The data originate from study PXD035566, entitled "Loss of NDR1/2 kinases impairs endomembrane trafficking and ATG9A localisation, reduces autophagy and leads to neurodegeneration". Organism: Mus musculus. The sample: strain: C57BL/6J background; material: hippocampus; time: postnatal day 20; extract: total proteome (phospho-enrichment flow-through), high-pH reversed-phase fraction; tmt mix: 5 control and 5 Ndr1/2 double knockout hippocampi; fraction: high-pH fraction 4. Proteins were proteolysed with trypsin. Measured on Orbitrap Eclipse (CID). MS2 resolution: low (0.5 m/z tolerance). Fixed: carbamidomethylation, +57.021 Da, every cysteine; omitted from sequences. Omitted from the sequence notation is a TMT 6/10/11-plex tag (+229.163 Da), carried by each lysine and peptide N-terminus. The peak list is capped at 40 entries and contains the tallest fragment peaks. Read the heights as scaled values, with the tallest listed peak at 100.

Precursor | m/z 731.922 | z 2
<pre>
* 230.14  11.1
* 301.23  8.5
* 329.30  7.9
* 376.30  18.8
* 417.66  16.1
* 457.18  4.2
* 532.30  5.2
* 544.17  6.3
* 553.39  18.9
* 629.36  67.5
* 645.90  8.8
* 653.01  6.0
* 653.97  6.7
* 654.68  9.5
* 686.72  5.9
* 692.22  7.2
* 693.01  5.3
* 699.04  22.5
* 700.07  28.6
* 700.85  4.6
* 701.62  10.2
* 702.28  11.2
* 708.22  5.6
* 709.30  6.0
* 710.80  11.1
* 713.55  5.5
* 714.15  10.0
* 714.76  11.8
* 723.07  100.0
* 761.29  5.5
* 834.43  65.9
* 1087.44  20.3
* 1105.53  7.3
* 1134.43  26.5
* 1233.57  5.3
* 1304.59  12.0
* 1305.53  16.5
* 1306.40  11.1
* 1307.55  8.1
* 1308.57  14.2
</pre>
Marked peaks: 376.30 = y_1 +K | 532.30 = y_2 +R | 834.43 = y_6 | 417.66 = y_6 2+ | 1134.43 = y_10 | 329.30 = b_1 +V | 457.18 = b_3 +GA | 629.36 = b_5 +GD | 1087.44 = b_10 | 544.17 = b_10 2+ | 301.23 = a_1 | 723.07 = prec-H2O 2+
Sequences that fit: {"VGAGDSSGARK": "99%"}
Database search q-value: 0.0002 | Protein match: Very-long-chain (3R)-3-hydroxyacyl-CoA dehydratase 2 (Hacd2, Q9D3B1) | Observed mass: 1461.829 Da | Residues whose order the peaks leave open: G2-A3, G4-D5, S6-A9